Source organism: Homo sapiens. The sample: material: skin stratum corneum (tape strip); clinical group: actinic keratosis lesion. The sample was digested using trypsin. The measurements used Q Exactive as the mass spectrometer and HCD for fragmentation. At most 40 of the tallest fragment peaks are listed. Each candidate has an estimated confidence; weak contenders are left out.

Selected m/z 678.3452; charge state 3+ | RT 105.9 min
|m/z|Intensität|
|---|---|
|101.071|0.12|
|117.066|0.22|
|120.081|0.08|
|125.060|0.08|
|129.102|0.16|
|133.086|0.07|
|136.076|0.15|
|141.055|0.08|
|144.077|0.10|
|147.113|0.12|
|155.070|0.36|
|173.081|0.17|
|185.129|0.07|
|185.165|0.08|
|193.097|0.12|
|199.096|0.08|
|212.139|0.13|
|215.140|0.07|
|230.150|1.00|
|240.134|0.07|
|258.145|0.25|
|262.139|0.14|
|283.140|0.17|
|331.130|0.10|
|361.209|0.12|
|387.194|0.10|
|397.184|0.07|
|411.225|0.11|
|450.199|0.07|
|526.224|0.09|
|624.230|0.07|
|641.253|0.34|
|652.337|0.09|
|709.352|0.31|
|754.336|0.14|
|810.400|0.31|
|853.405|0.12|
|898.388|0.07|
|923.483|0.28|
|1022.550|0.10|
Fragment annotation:
mz,ion
101.071,immonium Q
117.066,a1
129.102,y1-H2O
136.076,immonium Y
147.113,y1
215.140,internal-LT
230.150,a2
240.134,b2-H2O
258.145,b2
262.139,y2
283.140,internal-PGQ
361.209,y3
397.184,internal-PGQN
450.199,internal-TGYQ
526.224,internal-PGQNE
641.253,internal-PGQNED
709.352,y6
810.400,y7
898.388,b8
923.483,y8
1022.550,y9
Putative IDs: {"[Carbamidomethyl]-SLPGQNEDLVLTGYQVDK": 0.70}
Neutral mass: 2032.014 Da